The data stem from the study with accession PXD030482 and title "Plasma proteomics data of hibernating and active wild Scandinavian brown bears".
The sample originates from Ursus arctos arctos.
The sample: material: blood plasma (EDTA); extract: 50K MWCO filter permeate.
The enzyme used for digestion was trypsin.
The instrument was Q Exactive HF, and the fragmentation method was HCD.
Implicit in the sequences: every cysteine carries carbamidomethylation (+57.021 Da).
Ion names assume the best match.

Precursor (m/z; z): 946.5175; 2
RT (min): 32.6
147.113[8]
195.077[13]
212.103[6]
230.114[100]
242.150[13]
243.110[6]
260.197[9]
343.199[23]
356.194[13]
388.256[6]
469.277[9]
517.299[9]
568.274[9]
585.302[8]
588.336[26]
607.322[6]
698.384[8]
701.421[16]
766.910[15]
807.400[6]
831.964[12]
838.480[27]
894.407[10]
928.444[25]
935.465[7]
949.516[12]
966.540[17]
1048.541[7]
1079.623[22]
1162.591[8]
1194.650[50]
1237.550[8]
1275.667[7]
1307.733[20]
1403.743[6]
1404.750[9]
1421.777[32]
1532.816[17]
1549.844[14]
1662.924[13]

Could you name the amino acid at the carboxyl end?
Lysine [K].

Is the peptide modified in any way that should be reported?
Nope.

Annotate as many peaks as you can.
mz,ion
147.113,y1 +K
260.197,y2 +L
388.256,y3 +Q
517.299,y4 +E
588.336,y5 +A
701.421,y6 +L
838.480,y7 +H
966.540,y8 +Q
1079.623,y9 +I
1194.650,y10 +D
1307.733,y11 +I
1421.777,y12 +N
1549.844,y13 +Q
1662.924,y14 +I
831.964,y14++
230.114,b2 +TQ
343.199,b3 +I
585.302,b5 +QN
698.384,b6 +I
949.516,y8-NH3
1404.750,y12-NH3
1532.816,y13-NH3
766.910,y13-NH3++
212.103,b2-H2O
568.274,b5-NH3
242.150,internal QI
243.110,internal QN
356.194,internal IQN
469.277,internal IQNI

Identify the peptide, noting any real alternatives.
- TQIQNIDIQHLAEQLK (99%)

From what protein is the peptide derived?
Apolipoprotein B (APOB, A0A452SJS0, Ursus americanus), residues 2260 to 2275 (not unique: other genes encoding it, 1).

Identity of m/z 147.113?
Identity of m/z 147.113: y1 - the last residue (K), charge 1+.